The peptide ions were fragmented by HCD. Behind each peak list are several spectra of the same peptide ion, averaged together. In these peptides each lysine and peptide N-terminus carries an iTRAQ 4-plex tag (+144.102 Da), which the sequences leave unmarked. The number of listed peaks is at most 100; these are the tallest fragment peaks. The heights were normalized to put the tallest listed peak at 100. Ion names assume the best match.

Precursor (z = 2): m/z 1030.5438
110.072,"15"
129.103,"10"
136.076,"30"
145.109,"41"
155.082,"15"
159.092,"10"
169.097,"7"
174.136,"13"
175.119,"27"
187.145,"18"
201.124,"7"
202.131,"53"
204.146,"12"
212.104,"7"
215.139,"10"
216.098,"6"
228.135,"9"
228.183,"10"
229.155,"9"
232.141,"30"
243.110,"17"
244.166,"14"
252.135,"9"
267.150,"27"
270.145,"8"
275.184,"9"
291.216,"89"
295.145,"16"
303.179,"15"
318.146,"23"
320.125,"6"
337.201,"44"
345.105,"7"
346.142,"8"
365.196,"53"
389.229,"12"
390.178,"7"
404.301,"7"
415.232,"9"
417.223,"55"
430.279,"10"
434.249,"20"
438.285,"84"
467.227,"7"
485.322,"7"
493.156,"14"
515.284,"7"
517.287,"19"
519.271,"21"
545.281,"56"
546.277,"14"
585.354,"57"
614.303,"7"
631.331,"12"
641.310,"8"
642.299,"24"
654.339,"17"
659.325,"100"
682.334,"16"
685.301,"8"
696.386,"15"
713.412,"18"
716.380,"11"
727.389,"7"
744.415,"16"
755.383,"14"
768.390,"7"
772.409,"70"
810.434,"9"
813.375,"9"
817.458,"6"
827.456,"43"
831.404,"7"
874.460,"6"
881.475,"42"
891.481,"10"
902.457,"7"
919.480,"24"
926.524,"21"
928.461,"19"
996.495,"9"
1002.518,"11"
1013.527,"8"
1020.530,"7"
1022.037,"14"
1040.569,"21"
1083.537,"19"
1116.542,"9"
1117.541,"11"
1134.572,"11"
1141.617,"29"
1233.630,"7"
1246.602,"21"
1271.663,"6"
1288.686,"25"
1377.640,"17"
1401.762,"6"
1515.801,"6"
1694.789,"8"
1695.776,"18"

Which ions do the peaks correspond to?
145.109 is tag ion, 204.146 is a1+, 216.098 is TN internal, 228.135 is NL internal, 232.141 is b1+, 243.110 is NQ internal, 267.150 is FF-CO internal, 275.184 is a2+, 291.216 is y1+, 295.145 is FF internal, 303.179 is b2+, 389.229 is a3+, 390.178 is NQF internal, 417.223 is b3+, 438.285 is y2+, 517.287 is a4+, 545.281 is b4+, 546.277 is b4+ iso1, 585.354 is y3+, 631.331 is a5+, 641.310 is b5-H2O+, 642.299 is b5-NH3+, 659.325 is b5+, 696.386 is y4-NH3+, 713.412 is y4+, 744.415 is a6+, 755.383 is b6-NH3+, 772.409 is b6+, 810.434 is y5-NH3+, 827.456 is y5+, 891.481 is a7+, 902.457 is b7-NH3+, 919.480 is b7+, 926.524 is y6+, 1002.518 is b8-H2O+, 1020.530 is b8+, 1022.037 is precursor-NH3++, 1040.569 is y7+, 1117.541 is b9-NH3+, 1134.572 is b9+, 1141.617 is y8+, 1233.630 is b10+, 1271.663 is y9-NH3+, 1288.686 is y9+, 1401.762 is y10+, 1515.801 is y11+

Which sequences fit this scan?
SANQNLFTNVNQFFK
Est. probability: 99%

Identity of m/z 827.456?
The ion y5+ accounts for m/z 827.456: the last 5 residues (NQFFK), charge 1+.

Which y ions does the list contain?
y1, y2, y3, y4, y5, y6, y7, y8, y9, y10 and y11.

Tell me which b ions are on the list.
b1, b2, b3, b4, b5, b6, b7, b8, b9 and b10.